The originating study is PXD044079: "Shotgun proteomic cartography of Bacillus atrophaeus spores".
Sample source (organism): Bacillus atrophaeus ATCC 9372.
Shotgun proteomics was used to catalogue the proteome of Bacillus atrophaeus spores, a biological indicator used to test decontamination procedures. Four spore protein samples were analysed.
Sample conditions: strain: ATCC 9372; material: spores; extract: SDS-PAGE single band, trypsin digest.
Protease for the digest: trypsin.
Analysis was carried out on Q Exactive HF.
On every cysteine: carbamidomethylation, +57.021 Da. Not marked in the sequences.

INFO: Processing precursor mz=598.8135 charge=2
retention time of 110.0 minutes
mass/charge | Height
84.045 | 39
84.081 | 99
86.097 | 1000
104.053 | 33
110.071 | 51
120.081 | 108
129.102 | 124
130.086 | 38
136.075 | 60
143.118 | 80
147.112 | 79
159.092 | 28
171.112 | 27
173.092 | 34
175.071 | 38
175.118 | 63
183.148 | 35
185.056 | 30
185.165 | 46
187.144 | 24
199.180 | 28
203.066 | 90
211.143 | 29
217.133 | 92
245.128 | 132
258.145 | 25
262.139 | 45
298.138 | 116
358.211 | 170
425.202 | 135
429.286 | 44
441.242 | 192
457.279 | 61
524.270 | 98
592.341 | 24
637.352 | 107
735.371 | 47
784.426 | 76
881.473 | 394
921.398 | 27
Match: DSIPFLVYDK [99%]
Mods: none
Molecular formula: C57H85N11O17
Calculated monoisotopic mass: 1195.6125 Da
Share of listed intensity explained: 86%
Protein match: Outer spore coat protein (Insoluble fraction) (BATR1942_03520, A0ABM5LUY9)
Location: 49-58
Species: Bacillus atrophaeus
Precursor neutral mass: 1195.612 Da
Stretches of unproven order: D1-S2
Explained peaks: 84.081 immonium K-NH3; 86.097 immonium L/I; 120.081 immonium F; 129.102 y1-H2O; 130.086 y1-NH3; 136.075 immonium Y; 147.112 y1; 175.071 a2; 183.148 int(IP-CO); 185.056 b2-H2O; 203.066 b2; 211.143 int(IP); 217.133 int(PF-CO); 245.128 int(PF); 262.139 y2; 298.138 b3-H2O; 358.211 int(IPF); 425.202 y3; 441.242 y7^2; 457.279 int(PFLV); 524.270 y4; 637.352 y5; 735.371 int(PFLVYD); 784.426 y6; 881.473 y7